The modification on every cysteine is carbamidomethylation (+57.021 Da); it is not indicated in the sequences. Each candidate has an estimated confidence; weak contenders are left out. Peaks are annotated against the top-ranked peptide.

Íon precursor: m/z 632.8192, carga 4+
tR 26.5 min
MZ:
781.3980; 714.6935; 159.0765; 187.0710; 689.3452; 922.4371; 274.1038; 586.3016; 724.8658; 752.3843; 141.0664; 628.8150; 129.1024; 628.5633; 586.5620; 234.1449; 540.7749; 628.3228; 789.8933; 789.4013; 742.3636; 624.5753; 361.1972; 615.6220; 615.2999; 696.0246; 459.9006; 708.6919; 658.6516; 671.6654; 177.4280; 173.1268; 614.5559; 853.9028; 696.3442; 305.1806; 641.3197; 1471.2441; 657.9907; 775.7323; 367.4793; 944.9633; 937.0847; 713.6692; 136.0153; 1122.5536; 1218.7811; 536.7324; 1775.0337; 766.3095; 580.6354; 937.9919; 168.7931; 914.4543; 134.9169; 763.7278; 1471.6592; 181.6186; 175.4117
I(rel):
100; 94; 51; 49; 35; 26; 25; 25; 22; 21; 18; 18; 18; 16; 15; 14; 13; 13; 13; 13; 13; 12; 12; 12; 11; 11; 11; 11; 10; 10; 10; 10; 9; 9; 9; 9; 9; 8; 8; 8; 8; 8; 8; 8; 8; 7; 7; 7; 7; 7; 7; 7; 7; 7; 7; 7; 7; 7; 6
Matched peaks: y1-H2O 129.1024, a2 159.0765, b2 187.0710, y2 234.1449, b3 274.1038, y3 305.1806, y13+++ 459.9006, b10++ 540.7749, y22++++ 586.3016, y17+++ 615.2999, prec-NH3++++ 628.5633, prec-NH3++++ 13C 628.8150, y18+++ 657.9907, y13++ 689.3452, y20+++ 714.6935, y14++ 724.8658, y21+++ 752.3843, y22+++ 781.3980, y16++ 853.9028, y17++ 922.4371
ID: GESLGIKHEEAPGHRPTTNPN(deam)ASK
Match confidence: low
Not ruled out: GESLGIKHEEAPGHRPTTN(deam)PNASK (very low)
Localization is not certain.
From protein: Cysteine and glycine-rich protein 1 (CSRP1, P21291) | Residues: 85-108 | Protein's organism: Homo sapiens | Precursor neutral mass: 2527.248 Da

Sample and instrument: The biological material was derived from Homo sapiens. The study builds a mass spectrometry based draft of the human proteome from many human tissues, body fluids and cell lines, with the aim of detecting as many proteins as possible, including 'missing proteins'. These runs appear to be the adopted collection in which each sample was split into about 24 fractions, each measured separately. The proteins had been digested by trypsin. Fragmentation technique: HCD.